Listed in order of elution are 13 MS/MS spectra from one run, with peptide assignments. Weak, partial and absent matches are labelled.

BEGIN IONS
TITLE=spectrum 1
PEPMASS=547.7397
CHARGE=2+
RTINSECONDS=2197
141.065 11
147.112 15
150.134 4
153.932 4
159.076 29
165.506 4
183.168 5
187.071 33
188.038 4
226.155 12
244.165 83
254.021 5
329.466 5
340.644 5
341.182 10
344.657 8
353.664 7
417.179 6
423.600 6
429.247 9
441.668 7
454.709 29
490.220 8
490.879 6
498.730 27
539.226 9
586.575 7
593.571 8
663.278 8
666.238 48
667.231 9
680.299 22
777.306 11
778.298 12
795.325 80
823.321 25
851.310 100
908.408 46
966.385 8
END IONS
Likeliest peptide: GEIDNDANPK with a sodium ion in place of a proton (+21.982 Da); the site is not settled
Confidence in the match: probable, 90%
Assignments:
- y1, 147.112
- a2, 159.076
- b2, 187.071
- y2-H2O, 226.155
- y2, 244.165
- y3-NH3, 341.182
- y4, 429.247
- y8^2+, 454.709
- parent-NH3^2+, 539.226
- y6-NH3, 663.278
- b6, 666.238
- y6, 680.299
- y7-H2O, 777.306
- y7-NH3, 778.298
- y7, 795.325
- a8, 823.321
- b8, 851.310
- y8, 908.408

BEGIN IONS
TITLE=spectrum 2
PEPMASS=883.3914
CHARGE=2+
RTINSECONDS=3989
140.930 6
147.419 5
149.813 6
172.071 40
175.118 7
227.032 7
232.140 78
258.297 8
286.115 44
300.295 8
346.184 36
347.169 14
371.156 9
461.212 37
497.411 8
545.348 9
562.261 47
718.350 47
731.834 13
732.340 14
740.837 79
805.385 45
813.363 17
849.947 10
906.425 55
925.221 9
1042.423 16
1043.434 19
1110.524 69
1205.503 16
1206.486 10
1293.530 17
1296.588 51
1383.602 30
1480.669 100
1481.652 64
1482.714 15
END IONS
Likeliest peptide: NGNPSGEGFTSGVTNN(deam)GR
Confidence in the match: probable, 95%
Monoisotopic mass: 1764.7663 Da
Intensity explained: 73%
Order not fixed by the main ion series: N1-G2, G6-E7, G8-F9, G12-V13
Assignments:
- b2, 172.071
- y1, 175.118
- y2, 232.140
- b3, 286.115
- y3, 347.169
- internal PSGE, 371.156
- y4, 461.212
- y5, 562.261
- y7, 718.350
- y15-H2O^2+, 731.834
- y15-H2O^2+ 13C, 732.340
- y15^2+, 740.837
- y8, 805.385
- y9, 906.425
- y11, 1110.524
- y13, 1296.588
- y14, 1383.602
- y15, 1480.669

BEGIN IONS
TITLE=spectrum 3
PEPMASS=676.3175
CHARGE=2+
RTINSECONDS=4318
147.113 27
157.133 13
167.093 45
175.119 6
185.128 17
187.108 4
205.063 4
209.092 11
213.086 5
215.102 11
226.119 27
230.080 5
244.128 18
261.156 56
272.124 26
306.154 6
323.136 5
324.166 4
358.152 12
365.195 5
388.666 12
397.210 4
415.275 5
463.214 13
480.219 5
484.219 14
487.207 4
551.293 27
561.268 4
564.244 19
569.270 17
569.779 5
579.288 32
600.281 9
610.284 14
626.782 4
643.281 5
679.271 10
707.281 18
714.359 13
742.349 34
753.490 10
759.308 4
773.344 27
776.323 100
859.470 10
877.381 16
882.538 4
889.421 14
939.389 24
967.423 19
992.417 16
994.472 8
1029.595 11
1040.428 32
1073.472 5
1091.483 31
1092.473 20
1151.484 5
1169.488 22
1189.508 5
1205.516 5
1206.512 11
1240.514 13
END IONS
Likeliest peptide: VDGLH(cam)YFSDNK
Confidence in the match: probable, 90%
Monoisotopic mass: 1350.6204 Da
Intensity explained: 43%
Order not fixed by the main ion series: S8-D9
Assignments:
- y1, 147.113
- a2, 187.108
- b2, 215.102
- a3, 244.128
- y2, 261.156
- b3, 272.124
- internal GLH(cam), 365.195
- y4, 463.214
- internal DGLH(cam), 480.219
- y7^2+, 484.219
- a5, 551.293
- y9^2+, 569.270
- b5, 579.288
- y5, 610.284
- y10^2+, 626.782
- a6, 714.359
- b6, 742.349
- y6, 773.344
- b7, 889.421
- y7, 967.423
- b9-H2O, 1073.472
- b9, 1091.483
- b10, 1205.516

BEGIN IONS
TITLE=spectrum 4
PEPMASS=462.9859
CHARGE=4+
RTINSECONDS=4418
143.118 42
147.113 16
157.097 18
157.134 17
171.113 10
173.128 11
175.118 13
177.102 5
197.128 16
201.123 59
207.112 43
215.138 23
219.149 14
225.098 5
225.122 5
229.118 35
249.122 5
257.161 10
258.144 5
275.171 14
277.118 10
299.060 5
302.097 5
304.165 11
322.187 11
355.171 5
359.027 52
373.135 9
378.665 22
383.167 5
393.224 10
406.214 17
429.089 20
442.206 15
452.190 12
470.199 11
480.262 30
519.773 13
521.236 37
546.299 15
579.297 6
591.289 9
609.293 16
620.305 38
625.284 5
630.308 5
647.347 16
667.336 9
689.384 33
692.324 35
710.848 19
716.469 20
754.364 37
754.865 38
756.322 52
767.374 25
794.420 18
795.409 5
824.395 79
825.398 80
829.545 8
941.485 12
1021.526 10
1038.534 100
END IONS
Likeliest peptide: VEISSASHPFFTGK(cm)QR
Confidence in the match: favoured, 70%
Runners-up: none of these (outside chance, 30%)
Assignments:
- y1, 175.118
- a2, 201.123
- b2, 229.118
- internal SASH, 383.167
- y8^2+, 519.773
- y4, 546.299
- y9-H2O^2+, 579.297
- y5, 647.347
- y11^2+, 667.336
- y12^2+, 710.848
- y13^2+, 754.364
- y13^2+ 13C, 754.865
- y6, 794.420
- y7, 941.485
- y8, 1038.534

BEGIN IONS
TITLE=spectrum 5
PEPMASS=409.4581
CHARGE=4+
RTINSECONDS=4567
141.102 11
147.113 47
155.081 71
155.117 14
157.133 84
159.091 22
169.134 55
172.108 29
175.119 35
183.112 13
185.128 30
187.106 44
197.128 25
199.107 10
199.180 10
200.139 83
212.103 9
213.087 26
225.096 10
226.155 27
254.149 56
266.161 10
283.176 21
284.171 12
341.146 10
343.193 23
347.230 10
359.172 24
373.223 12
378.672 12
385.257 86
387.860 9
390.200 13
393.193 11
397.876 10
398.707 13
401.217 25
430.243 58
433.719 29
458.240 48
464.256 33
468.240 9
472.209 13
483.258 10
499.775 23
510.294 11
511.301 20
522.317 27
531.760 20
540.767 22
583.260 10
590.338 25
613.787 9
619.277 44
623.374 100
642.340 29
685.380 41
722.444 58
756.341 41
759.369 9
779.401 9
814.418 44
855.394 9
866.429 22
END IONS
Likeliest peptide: PGVFGPDVSHMNLHK
Confidence in the match: secure, 99%
Monoisotopic mass: 1633.8035 Da
Intensity explained: 32%
Order not fixed by the main ion series: P1-G2, N12-L13
Assignments:
- y1, 147.113
- b2, 155.081
- a3, 226.155
- b3, 254.149
- y2-H2O, 266.161
- y2, 284.171
- internal MNL, 359.172
- a4, 373.223
- y6^2+, 390.200
- y10^3+, 393.193
- b4, 401.217
- a5, 430.243
- y7^2+, 433.719
- b5, 458.240
- y8^2+, 483.258
- y4, 511.301
- y9-H2O^2+, 531.760
- y9^2+, 540.767
- y5, 642.340
- y6, 779.401
- y7, 866.429

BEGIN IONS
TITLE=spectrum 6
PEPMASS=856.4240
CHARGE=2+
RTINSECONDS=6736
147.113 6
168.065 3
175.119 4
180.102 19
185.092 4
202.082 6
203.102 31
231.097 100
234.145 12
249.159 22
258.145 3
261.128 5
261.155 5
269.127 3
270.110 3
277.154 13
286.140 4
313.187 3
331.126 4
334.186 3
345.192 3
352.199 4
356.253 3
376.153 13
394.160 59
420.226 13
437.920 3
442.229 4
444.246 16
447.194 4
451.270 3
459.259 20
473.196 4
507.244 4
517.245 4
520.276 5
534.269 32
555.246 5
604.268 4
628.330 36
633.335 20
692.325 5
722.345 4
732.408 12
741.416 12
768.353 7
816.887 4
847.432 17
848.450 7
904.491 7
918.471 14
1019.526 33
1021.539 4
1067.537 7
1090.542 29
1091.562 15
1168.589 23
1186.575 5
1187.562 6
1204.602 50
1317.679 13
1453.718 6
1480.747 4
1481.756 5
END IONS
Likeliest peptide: TEYINATADVVNWSK as its M+1 isotope
Confidence in the match: secure, 99%
Monoisotopic mass: 1709.8261 Da
Intensity explained: 67%
Order not fixed by the main ion series: T1-E2
Assignments:
- y1, 147.113
- a2, 203.102
- b2, 231.097
- y2, 234.145
- internal YI-CO, 249.159
- internal YI, 277.154
- internal ADV, 286.140
- internal VVN, 313.187
- b3-H2O, 376.153
- b3, 394.160
- y3, 420.226
- b4, 507.244
- y4-NH3, 517.245
- y4, 534.269
- b5-NH3, 604.268
- y5, 633.335
- b6, 692.325
- y6, 732.408
- y7, 847.432
- y8, 918.471
- y9, 1019.526
- y10, 1090.542
- y11-H2O, 1186.575
- y11-NH3, 1187.562
- y11, 1204.602
- y12, 1317.679
- y13, 1480.747
- y13 13C, 1481.756

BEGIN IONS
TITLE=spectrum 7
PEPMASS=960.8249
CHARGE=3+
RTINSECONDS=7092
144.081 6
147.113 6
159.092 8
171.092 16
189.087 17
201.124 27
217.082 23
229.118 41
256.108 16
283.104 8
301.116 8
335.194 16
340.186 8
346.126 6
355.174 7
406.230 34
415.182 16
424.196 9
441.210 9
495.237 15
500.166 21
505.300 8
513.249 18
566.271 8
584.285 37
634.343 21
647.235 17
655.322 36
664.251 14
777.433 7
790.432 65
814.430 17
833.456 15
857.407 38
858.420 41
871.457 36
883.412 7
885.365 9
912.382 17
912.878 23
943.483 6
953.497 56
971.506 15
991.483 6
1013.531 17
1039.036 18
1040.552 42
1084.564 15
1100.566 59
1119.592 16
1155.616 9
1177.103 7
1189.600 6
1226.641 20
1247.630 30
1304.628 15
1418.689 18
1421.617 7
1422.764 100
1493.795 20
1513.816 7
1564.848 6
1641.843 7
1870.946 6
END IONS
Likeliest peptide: VEADLN(deam)GTPIEVETTSYKVGMVNTLAK
Confidence in the match: probable, 90%
Monoisotopic mass: 2879.4474 Da
Intensity explained: 14%
Order not fixed by the main ion series: V1-E2, A3-D4, G7-T8, P9-V12, E13-V19, G20-A26
Assignments:
- y1, 147.113
- a2, 201.124
- b2, 229.118
- b4, 415.182
- y8, 833.456
- y19^2+, 1040.552
- y21^2+, 1119.592
- y22^2+, 1177.103
- y15, 1641.843

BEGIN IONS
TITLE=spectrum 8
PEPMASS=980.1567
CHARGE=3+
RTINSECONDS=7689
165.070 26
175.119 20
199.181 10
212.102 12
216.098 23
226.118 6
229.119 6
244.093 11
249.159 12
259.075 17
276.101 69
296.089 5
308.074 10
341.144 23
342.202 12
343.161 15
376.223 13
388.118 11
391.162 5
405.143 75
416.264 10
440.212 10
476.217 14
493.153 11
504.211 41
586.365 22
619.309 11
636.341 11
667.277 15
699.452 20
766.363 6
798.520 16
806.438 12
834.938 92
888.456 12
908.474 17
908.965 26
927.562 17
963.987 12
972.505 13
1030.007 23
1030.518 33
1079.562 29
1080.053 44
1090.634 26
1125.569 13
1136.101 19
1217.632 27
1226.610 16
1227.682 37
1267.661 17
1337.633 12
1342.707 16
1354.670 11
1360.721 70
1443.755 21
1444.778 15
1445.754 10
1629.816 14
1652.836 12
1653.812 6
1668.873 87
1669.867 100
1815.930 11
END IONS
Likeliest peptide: M(ox)QEVYIVDQFPQTDHYEVLGLLQR as its M+1 isotope
Confidence in the match: secure, 99%
Monoisotopic mass: 2936.4378 Da
Intensity explained: 71%
Order not fixed by the main ion series: M1-Q2, P11-Q12, G20-L21, L22-Q23
Assignments:
- y1, 175.119
- b2-CH4SO, 212.102
- internal DQ-CO, 216.098
- internal PQ, 226.118
- internal EV, 229.119
- internal DQ, 244.093
- b2-NH3, 259.075
- b2, 276.101
- b3-CH4SO, 341.144
- internal EVL, 342.202
- internal VDQ, 343.161
- internal VYI, 376.223
- b3-NH3, 388.118
- internal DQF, 391.162
- b3, 405.143
- y3, 416.264
- b4-CH4SO, 440.212
- a4, 476.217
- b4, 504.211
- y5, 586.365
- b5, 667.277
- y6, 699.452
- y7, 798.520
- y14^2+, 834.938
- y15^2+, 908.474
- y8, 927.562
- y16-NH3^2+, 963.987
- y16^2+, 972.505
- y17^2+, 1030.007
- y18^2+, 1079.562
- y9, 1090.634
- y19^2+, 1136.101
- y20^2+, 1217.632
- y10, 1227.682
- y11, 1342.707
- y12, 1443.755
- y14, 1668.873
- y14 13C, 1669.867
- y15, 1815.930

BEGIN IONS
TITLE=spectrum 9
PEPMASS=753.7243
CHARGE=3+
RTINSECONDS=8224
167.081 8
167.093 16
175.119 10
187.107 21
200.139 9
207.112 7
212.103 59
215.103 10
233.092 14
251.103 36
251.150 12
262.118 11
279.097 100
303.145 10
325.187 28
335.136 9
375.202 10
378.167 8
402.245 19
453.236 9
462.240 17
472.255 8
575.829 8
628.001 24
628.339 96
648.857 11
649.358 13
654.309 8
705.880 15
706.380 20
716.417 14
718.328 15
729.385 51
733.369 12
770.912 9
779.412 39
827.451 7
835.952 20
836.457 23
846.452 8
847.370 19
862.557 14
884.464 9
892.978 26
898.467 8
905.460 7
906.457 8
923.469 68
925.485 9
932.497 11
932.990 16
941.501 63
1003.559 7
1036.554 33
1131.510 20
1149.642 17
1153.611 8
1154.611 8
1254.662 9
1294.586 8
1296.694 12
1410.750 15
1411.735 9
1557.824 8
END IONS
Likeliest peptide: YDVPNLFNFLLH(cam)TPEGGLR
Confidence in the match: probable, 90%
Monoisotopic mass: 2258.1484 Da
Intensity explained: 79%
Order not fixed by the main ion series: Y1-D2, P14-E15, G16-L18
Assignments:
- y1, 175.119
- internal DV-CO, 187.107
- internal PN, 212.103
- internal DV, 215.103
- a2, 251.103
- internal FN, 262.118
- b2, 279.097
- internal PNL, 325.187
- internal NLF, 375.202
- b3, 378.167
- y4, 402.245
- y8-H2O^2+, 453.236
- y8^2+, 462.240
- internal PNLF, 472.255
- y16^3+, 628.001
- y6, 628.339
- y11^2+, 648.857
- y11^2+ 13C, 649.358
- y12^2+, 705.880
- y12^2+ 13C, 706.380
- y7, 729.385
- internal PNLFNF, 733.369
- y13-NH3^2+, 770.912
- y13^2+, 779.412
- y14-NH3^2+, 827.451
- y14^2+, 835.952
- y14^2+ 13C, 836.457
- y15-NH3^2+, 884.464
- y15^2+, 892.978
- y8-H2O, 905.460
- y8-NH3, 906.457
- y8, 923.469
- y16-H2O^2+, 932.497
- y16-NH3^2+, 932.990
- y16^2+, 941.501
- y9, 1036.554
- y10, 1149.642
- y11, 1296.694
- y12, 1410.750
- y13, 1557.824

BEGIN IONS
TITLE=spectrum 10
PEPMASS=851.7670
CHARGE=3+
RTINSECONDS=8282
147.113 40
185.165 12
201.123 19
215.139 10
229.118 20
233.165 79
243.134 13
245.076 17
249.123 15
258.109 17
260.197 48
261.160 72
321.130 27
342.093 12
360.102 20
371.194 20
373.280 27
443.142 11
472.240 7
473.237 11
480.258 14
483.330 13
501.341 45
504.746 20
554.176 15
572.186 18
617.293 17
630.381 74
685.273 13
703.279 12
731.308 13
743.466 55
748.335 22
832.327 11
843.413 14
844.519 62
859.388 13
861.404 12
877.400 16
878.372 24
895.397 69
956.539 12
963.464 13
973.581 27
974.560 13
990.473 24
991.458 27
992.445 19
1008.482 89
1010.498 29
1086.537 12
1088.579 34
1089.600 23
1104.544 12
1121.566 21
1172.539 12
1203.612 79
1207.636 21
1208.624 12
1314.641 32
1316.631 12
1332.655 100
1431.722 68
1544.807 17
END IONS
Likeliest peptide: IFMGSSTGNLLVEDDETLEQILK as its M+1 isotope
Confidence in the match: secure, 99%
Monoisotopic mass: 2551.2727 Da
Intensity explained: 73%
Order not fixed by the main ion series: I1-F2, M3-N9, D15-E16
Assignments:
- y1, 147.113
- internal VE-CO, 201.123
- internal TL, 215.139
- internal VE, 229.118
- a2, 233.165
- internal LE, 243.134
- internal ED, 245.076
- internal EQ, 258.109
- y2, 260.197
- b2, 261.160
- internal EDD-H2O, 342.093
- internal EDD, 360.102
- internal LEQ, 371.194
- y3, 373.280
- internal TLEQ, 472.240
- y4-H2O, 483.330
- y4, 501.341
- y5, 630.381
- y6, 743.466
- y7, 844.519
- b9-NH3, 878.372
- b9, 895.397
- y8-NH3, 956.539
- b10-H2O, 990.473
- b10-NH3, 991.458
- b10, 1008.482
- y9, 1088.579
- b11-NH3, 1104.544
- b11, 1121.566
- y10, 1203.612
- y11-H2O, 1314.641
- y11, 1332.655
- y12, 1431.722
- y13, 1544.807

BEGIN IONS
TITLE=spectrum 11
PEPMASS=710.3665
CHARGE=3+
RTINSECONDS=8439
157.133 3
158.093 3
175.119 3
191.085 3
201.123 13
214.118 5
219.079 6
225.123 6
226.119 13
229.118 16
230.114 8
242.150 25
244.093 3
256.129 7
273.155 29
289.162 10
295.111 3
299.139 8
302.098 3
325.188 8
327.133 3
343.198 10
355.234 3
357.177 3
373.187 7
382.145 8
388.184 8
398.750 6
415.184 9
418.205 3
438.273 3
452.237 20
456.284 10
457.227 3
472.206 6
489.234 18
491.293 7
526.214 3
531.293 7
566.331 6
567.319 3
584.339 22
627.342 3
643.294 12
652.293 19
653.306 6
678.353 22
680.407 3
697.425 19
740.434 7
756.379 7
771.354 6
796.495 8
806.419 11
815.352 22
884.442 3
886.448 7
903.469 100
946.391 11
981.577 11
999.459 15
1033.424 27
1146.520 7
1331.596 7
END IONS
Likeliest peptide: VEIDADLQDLIPQFIENR as its M+1 isotope
Confidence in the match: probable, 90%
Monoisotopic mass: 2127.0848 Da
Intensity explained: 42%
Order not fixed by the main ion series: V1-E2, I3-D4, A5-D6
Assignments:
- y1-NH3, 158.093
- y1, 175.119
- a2, 201.123
- b2, 229.118
- y2, 289.162
- internal DAD, 302.098
- internal DLQ, 357.177
- internal PQF, 373.187
- internal IDAD, 415.184
- y3, 418.205
- y7^2+, 452.237
- b4, 457.227
- internal DLQD, 472.206
- y4, 531.293
- b6, 643.294
- y5, 678.353
- b7, 756.379
- y6, 806.419
- b8, 884.442
- y7-NH3, 886.448
- y7, 903.469
- b9, 999.459

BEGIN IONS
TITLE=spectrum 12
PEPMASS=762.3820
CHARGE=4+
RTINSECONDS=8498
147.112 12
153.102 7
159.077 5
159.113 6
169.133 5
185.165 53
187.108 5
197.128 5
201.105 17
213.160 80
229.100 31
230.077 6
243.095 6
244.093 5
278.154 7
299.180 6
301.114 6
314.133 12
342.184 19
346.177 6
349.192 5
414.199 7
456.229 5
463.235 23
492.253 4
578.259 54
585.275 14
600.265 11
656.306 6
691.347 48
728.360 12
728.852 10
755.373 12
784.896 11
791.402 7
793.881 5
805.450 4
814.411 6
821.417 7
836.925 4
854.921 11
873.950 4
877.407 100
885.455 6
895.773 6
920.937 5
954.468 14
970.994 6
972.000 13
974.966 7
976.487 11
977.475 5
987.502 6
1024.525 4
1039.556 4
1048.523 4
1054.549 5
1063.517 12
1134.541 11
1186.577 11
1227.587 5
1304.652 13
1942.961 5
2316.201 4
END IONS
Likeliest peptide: VLMPMINEAVYTLHEGIASVDAIDNAMK as its M+1 isotope
Confidence in the match: favoured, 80%
Runners-up: VLMPMIN(deam)EAVYTLHEGIASVDAIDNAMK (outside chance, 10%)
Assignments (best match):
- y1, 147.112
- internal AS, 159.077
- internal SV-CO, 159.113
- a2, 185.165
- internal SV, 187.108
- internal MP-CO, 201.105
- b2, 213.160
- internal MP, 229.100
- internal DN, 230.077
- internal NE, 244.093
- y2, 278.154
- internal DNA, 301.114
- internal LMP, 342.184
- y6^2+, 346.177
- y3, 349.192
- internal NEAV, 414.199
- internal PMIN, 456.229
- y4, 463.235
- y5, 578.259
- internal PMINE, 585.275
- internal PMINEA, 656.306
- y6, 691.347
- y8, 877.407
- y9, 976.487
- y10, 1063.517
- y11, 1134.541
- y13, 1304.652

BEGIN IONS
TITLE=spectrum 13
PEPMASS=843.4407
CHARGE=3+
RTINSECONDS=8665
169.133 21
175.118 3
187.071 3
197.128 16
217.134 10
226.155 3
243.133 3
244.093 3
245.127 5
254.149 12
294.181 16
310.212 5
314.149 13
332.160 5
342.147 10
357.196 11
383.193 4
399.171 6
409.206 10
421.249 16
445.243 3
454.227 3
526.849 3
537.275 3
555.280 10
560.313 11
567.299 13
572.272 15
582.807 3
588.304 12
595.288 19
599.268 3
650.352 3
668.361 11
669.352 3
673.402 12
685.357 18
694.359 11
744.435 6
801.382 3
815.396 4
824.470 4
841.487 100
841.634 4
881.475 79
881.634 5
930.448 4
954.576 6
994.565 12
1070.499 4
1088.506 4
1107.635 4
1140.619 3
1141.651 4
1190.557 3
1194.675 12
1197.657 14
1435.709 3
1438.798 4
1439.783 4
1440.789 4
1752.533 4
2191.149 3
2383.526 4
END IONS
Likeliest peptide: GTIEATLEGSEPFSLLPVLYDFK as its M+2 isotope
Confidence in the match: probable, 90%
Monoisotopic mass: 2525.2941 Da
Intensity explained: 40%
Order not fixed by the main ion series: G1-E11, P12-F13, P17-V18, F22-K23
Assignments:
- b3-H2O, 254.149
- y2, 294.181
- internal LPV, 310.212
- internal PFS-H2O, 314.149
- internal PFS, 332.160
- b4-H2O, 383.193
- y3, 409.206
- internal PFSL, 445.243
- b5-H2O, 454.227
- b6-H2O, 555.280
- y4, 572.272
- internal PVLYD, 588.304
- b7-H2O, 668.361
- y5, 685.357
- y7, 881.475
- y8, 994.565
- b11-H2O, 1070.499
- b11, 1088.506
- y9, 1107.635
- y10, 1194.675
- y12, 1438.798

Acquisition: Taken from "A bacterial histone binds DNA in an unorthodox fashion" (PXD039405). Recorded for this sample: organism: Bdellovibrio bacteriovorus; material: cells; extract: whole cell extract; method: Q Exactive, HCD, 120 min gradient. The peptides result from digestion with trypsin. Fragmented using HCD.